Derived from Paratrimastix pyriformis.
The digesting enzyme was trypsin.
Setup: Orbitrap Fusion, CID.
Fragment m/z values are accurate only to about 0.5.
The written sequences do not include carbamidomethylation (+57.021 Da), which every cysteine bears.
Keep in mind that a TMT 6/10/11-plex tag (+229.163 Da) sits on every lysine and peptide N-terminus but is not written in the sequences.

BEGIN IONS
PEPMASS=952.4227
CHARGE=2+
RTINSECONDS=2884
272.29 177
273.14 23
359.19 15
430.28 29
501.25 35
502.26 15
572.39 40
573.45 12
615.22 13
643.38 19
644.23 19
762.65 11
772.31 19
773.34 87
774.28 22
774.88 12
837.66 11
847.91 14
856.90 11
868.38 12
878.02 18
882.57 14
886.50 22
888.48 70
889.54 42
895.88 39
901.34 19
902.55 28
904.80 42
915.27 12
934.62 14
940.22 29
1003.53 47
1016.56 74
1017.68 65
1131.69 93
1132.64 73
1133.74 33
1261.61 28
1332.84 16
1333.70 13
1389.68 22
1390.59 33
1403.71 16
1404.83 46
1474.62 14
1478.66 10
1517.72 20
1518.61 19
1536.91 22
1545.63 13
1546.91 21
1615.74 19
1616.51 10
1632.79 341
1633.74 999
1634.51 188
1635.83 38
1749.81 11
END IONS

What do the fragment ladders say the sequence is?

The neutral mass is 1902.831 Da for the 2+ precursor at m/z 952.4227.

The y series goes from the C-terminus, and its starting value is water plus a proton (19.018):
y2 272.29: +253.27 = maybe P + R; order not shown
y 888.48: +616.19 = a gap of unknown composition
y 1003.53: +115.05 = D
y 1261.61: +258.08 = a mass that would fit E + E
Step from the last y ion to MH+: 642.23 = a gap of unknown composition

Starting from a proton (1.007), the b series reads from the N-terminus:
b2 430.28: +429.27 = maybe A + E, or L/I + S, or T + V, after taking off the terminal +229.16; order not shown
b3 501.25: +70.97 = A
b4 572.39: +71.14 = A
b 1016.56: +444.17 = maybe K(+229.16) + S; order not shown
b 1131.69: +115.13 = D
b 1389.68: +257.99 = a mass that would fit E + E
b 1517.72: +128.04 = Q
b 1632.79: +115.07 = D
Last b ion to MH+ minus water: 253.04 = maybe P + R; order not shown

Given the precursor mass, the b ion at 572.39 and the y ion at 1261.61 break bonds that are 70.85 apart: A

Putting the steps together: <gap 429.27>AAA<gap 258.08>DD<gap 257.99>QD<gap 253.27>. This is not a full sequence.

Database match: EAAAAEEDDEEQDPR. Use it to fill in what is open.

429.27: (+229.16)-EA, 429.243 by calculation
258.08: EE, 258.085 by calculation
257.99: EE, 258.085 by calculation
253.27: PR, 253.154 by calculation
The peptide's calculated mass is 1902.828 Da.

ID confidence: very strong, 99%
Peak labels: y_2 = 272.29; y_7 = 888.48; y_8 = 1003.53; y_10 = 1261.61; b_2 = 430.28; b_3 = 501.25; b_4 = 572.39; b_8 = 1016.56; b_9 = 1131.69; b_11 = 1389.68; b_12 = 1517.72; b_13 = 1632.79; y_6 or y_14++ = 773.34; b_3 iso1 = 502.26; b_4 iso1 = 573.45; y_7 iso1 = 889.54; b_12 iso1 = 1518.61